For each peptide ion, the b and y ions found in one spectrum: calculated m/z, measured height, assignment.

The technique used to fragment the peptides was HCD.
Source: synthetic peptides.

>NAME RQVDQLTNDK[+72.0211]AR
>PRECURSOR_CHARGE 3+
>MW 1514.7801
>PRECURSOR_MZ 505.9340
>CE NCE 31
175.119; 36 (y1)
192.621; 1 (b3^2)
223.640; 2 (y3^2)
246.156; 15 (y2)
250.135; 3 (b4^2)
281.153; 1 (y4^2)
285.167; 9 (b2)
314.164; 8 (b5^2)
338.175; 3 (y5^2)
384.235; 15 (b3)
388.698; 5 (y6^2)
421.230; 10 (b7^2)
446.272; 27 (y3)
499.262; 64 (b4)
561.299; 34 (y4)
627.321; 100 (b5)
675.342; 79 (y5)
680.347; 1 (y11^2)
740.405; 26 (b6)
776.390; 56 (y6)
841.453; 4 (b7)
889.474; 5 (y7)
1017.532; 1 (y8)
1070.522; 2 (b9)

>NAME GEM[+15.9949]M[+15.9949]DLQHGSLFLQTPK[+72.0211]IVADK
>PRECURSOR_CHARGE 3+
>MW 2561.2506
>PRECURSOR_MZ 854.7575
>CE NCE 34
147.113; 38 (y1)
187.071; 14 (b2)
262.140; 19 (y2)
333.177; 23 (y3)
334.107; 13 (b3)
421.753; 20 (y7^2)
432.245; 36 (y4)
472.277; 10 (y8^2)
545.329; 19 (y5)
559.716; 9 (b10^2)
616.258; 9 (b11^2)
745.445; 10 (y6)
842.498; 100 (y7)
943.546; 56 (y8)
1071.604; 28 (y9)
1118.424; 8 (b10)
1184.688; 20 (y10)
1231.508; 12 (b11)
1331.757; 8 (y11)
1378.577; 14 (b12)

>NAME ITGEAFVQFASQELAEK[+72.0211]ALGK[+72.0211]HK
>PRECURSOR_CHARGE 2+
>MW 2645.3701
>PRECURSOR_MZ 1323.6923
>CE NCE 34
147.113; 8 (y1)
215.139; 34 (b2)
272.160; 13 (b3)
284.172; 75 (y2)
401.203; 28 (b4)
472.240; 23 (b5)
484.288; 35 (y3)
541.309; 100 (y4)
619.309; 34 (b6)
654.393; 67 (y5)
718.377; 13 (b7)
725.430; 89 (y6)
846.436; 16 (b8)
925.547; 68 (y7)
993.504; 8 (b9)
1054.589; 39 (y8)
1125.626; 49 (y9)
1238.710; 28 (y10)
1367.753; 19 (y11)
1495.812; 14 (y12)
1582.844; 44 (y13)
1653.881; 51 (y14)
1800.949; 26 (y15)
1929.008; 11 (y16)

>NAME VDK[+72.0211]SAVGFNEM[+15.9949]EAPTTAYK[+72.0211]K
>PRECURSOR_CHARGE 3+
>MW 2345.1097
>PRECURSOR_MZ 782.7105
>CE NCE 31
147.113; 21 (y1)
208.113; 1 (b3^2)
336.682; 1 (b6^2)
347.229; 30 (y2)
365.193; 2 (b7^2)
415.219; 16 (b3)
440.742; 27 (y7^2)
476.261; 8 (y8^2)
502.251; 9 (b4)
510.292; 15 (y3)
573.288; 20 (b5)
581.329; 13 (y4)
672.356; 7 (b6)
682.377; 13 (y5)
729.378; 9 (b7)
733.827; 2 (b13^2)
735.843; 1 (y12^2)
876.446; 5 (b8)
880.477; 100 (y7)
887.422; 3 (y15^2)
951.515; 17 (y8)
1000.451; 1 (b18^2)
1080.557; 14 (y9)
1100.509; 1 (b19^2)
1119.532; 3 (b10)
1227.593; 3 (y10)
1356.635; 2 (y11)
1395.610; 1 (b12)
1563.700; 1 (b14)
1674.768; 1 (y14)

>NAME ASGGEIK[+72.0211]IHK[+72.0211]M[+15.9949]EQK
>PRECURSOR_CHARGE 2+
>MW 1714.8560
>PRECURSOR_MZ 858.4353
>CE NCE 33
147.113; 20 (y1)
159.076; 12 (b2)
216.098; 4 (b3)
273.119; 17 (b4)
275.171; 24 (y2)
402.162; 61 (b5)
404.214; 14 (y3)
515.246; 31 (b6)
551.249; 26 (y4)
583.314; 8 (b10^2)
601.316; 16 (y8^2)
656.832; 4 (b11^2)
657.858; 15 (y9^2)
715.362; 34 (b7)
721.353; 4 (b12^2)
722.379; 7 (y10^2)
751.365; 39 (y5)
779.401; 25 (y12^2)
822.917; 12 (y13^2)
828.446; 17 (b8)
888.424; 100 (y6)
965.505; 20 (b9)
1001.508; 54 (y7)
1165.621; 24 (b10)
1201.625; 62 (y8)
1312.657; 9 (b11)
1314.709; 20 (y9)
1441.699; 12 (b12)
1557.794; 5 (y12)

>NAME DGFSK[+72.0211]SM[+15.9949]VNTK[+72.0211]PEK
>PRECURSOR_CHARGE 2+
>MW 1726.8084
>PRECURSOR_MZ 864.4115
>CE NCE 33
147.113; 15 (y1)
173.056; 4 (b2)
276.155; 7 (y2)
320.124; 18 (b3)
373.208; 100 (y3)
407.156; 5 (b4)
561.279; 2 (y9^2)
573.324; 18 (y4)
607.272; 3 (b5)
674.372; 10 (y5)
788.415; 22 (y6)
841.340; 2 (b7)
887.483; 14 (y7)
1034.519; 8 (y8)
1121.551; 38 (y9)
1321.667; 5 (y10)
1408.699; 7 (y11)